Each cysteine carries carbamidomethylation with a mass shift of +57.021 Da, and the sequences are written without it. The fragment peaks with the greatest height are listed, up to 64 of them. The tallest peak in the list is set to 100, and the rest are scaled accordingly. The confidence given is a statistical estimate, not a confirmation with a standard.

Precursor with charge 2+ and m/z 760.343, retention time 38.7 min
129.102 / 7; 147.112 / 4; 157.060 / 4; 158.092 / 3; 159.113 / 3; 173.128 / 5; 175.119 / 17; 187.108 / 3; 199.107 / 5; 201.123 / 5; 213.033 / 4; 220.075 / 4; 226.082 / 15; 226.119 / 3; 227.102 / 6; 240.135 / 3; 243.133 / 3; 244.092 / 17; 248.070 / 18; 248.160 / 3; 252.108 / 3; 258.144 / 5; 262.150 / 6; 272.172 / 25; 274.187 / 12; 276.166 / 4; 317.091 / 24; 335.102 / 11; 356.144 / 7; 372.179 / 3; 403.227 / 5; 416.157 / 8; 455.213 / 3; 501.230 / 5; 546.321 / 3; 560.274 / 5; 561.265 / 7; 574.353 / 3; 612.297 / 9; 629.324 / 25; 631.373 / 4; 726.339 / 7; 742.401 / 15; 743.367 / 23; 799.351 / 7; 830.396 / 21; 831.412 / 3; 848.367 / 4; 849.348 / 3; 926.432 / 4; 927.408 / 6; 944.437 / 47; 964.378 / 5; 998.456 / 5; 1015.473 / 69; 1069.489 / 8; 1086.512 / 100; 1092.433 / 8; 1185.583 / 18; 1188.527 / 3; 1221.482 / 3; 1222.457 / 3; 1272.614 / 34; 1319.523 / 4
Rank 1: SCSVAANSNPEEVR
Match confidence: 0.99
Modified residues: only the fixed ones
Molecular formula: C59H98N20O25S
Explained intensity: 72%
Cleavages seen: 11 of 13
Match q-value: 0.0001
Protein: Stress-induced-phosphoprotein 1 (g.37611, A0A1B6GVL5)
Assignments:
129.102 / 7 [unknown]; 147.112 / 4 [unknown]; 157.060 / 4 [unknown]; 158.092 / 3 [y1-NH3]; 159.113 / 3 [internal SV-CO]; 173.128 / 5 [unknown]; 175.119 / 17 [y1]; 187.108 / 3 [internal SV]; 199.107 / 5 [internal PE-CO]; 201.123 / 5 [unknown]; 213.033 / 4 [unknown]; 220.075 / 4 [a2]; 226.082 / 15 [unknown]; 226.119 / 3 [unknown]; 227.102 / 6 [internal PE]; 240.135 / 3 [internal SVA-H2O]; 243.133 / 3 [unknown]; 244.092 / 17 [unknown]; 248.070 / 18 [b2]; 248.160 / 3 [unknown]; 252.108 / 3 [unknown]; 258.144 / 5 [internal SVA]; 262.150 / 6 [unknown]; 272.172 / 25 [unknown]; 274.187 / 12 [y2]; 276.166 / 4 [unknown]; 317.091 / 24 [b3-H2O]; 335.102 / 11 [b3]; 356.144 / 7 [internal PEE]; 372.179 / 3 [unknown]; 403.227 / 5 [y3]; 416.157 / 8 [b4-H2O]; 455.213 / 3 [internal PEEV]; 501.230 / 5 [unknown]; 546.321 / 3 [unknown]; 560.274 / 5 [unknown]; 561.265 / 7 [unknown]; 574.353 / 3 [unknown]; 612.297 / 9 [y5-NH3]; 629.324 / 25 [y5]; 631.373 / 4 [unknown]; 726.339 / 7 [y6-NH3]; 742.401 / 15 [unknown]; 743.367 / 23 [y6]; 799.351 / 7 [unknown]; 830.396 / 21 [y7]; 831.412 / 3 [unknown]; 848.367 / 4 [unknown]; 849.348 / 3 [unknown]; 926.432 / 4 [y8-H2O]; 927.408 / 6 [y8-NH3]; 944.437 / 47 [y8]; 964.378 / 5 [unknown]; 998.456 / 5 [y9-NH3]; 1015.473 / 69 [y9]; 1069.489 / 8 [y10-NH3]; 1086.512 / 100 [y10]; 1092.433 / 8 [unknown]; 1185.583 / 18 [y11]; 1188.527 / 3 [unknown]; 1221.482 / 3 [unknown]; 1222.457 / 3 [unknown]; 1272.614 / 34 [y12]; 1319.523 / 4 [unknown]

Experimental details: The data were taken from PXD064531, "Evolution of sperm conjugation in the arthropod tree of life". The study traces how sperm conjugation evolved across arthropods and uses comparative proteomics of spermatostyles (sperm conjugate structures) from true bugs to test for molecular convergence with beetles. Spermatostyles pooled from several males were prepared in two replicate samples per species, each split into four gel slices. Recorded for this sample: organism: Cuerna striata; material: spermatostyles (pooled from several males); extract: SDS-PAGE gel slice, in-gel tryptic digest; fraction: gel slice 2. Protease for the digest: trypsin. Acquired on Orbitrap Fusion Lumos.